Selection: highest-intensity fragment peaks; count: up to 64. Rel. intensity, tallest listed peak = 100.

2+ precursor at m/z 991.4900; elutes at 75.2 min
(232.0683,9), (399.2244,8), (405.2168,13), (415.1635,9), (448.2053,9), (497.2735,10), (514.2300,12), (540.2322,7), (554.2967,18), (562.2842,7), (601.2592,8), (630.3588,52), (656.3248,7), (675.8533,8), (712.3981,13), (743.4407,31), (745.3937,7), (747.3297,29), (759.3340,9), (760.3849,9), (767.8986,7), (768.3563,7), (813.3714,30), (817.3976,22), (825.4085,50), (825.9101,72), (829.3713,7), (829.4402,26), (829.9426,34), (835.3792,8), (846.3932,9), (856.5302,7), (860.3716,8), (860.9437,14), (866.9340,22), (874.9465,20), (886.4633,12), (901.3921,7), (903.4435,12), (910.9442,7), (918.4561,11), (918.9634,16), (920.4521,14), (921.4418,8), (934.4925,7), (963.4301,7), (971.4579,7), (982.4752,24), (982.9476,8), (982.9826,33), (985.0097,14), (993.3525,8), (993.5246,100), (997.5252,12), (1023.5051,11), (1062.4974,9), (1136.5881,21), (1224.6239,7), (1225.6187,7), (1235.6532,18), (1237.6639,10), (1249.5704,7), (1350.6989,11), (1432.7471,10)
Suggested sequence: VDAFGWHPIIVNGQDVSQ (fairly confident)
Modified residues: none
Formula: C90H132N24O27
Monoisotopic mass: 1980.9694 Da
Share of listed intensity explained: 35%
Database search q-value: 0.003
Precursor neutral mass: 1980.965 Da
Peptide ends: one end was not made by the enzyme
Identified fragments: y4 at 448.2053, y7 at 747.3297, y8 at 846.3932, b7 at 813.3714, b9 at 1023.5051, b10 at 1136.5881, b11 at 1235.6532, b14++ at 767.8986, b15++ at 825.4085, b16++ at 874.9465, b17++ at 918.4561, y8-NH3 at 829.3713, p-H2O++ at 982.4752, p-NH3++ at 982.9826, b15++ 13C at 825.9101, b17++ 13C at 918.9634

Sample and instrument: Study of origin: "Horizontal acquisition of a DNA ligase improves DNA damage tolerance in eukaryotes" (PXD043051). organism=Adineta vaga. Sample details: material: whole animal soluble protein extract. The protease here was trypsin. Instrument | timsTOF Pro.